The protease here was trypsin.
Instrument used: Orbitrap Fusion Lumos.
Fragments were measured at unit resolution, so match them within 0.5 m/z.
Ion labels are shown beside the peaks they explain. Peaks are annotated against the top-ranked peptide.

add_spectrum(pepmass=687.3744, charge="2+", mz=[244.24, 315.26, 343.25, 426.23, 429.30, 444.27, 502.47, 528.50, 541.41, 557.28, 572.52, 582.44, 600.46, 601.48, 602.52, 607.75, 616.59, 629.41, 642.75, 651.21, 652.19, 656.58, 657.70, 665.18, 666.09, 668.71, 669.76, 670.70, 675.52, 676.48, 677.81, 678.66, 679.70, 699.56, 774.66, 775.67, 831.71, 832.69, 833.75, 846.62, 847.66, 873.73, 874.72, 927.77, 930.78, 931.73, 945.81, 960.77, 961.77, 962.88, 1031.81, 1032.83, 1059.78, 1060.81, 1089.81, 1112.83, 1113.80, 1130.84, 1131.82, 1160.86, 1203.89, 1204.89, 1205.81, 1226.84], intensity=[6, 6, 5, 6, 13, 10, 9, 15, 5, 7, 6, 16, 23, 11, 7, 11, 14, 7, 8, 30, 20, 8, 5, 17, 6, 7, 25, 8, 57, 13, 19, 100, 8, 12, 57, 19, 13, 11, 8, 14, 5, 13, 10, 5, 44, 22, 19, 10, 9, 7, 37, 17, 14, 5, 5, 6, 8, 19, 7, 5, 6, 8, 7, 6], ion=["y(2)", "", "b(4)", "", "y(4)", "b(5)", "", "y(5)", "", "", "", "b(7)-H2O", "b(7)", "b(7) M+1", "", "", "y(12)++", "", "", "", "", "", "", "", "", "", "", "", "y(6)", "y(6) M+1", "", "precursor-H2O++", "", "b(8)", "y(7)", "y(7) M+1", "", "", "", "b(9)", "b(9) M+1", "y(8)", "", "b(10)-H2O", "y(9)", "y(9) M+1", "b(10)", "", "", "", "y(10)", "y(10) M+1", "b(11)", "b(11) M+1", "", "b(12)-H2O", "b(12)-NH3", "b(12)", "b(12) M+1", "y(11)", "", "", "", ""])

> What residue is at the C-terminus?
It is lysine (K).

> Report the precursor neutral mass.
In daltons, 1372.734, from (m/z − 1.00728) × 2.

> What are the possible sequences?
AAAETGVVFVNAPK (99%)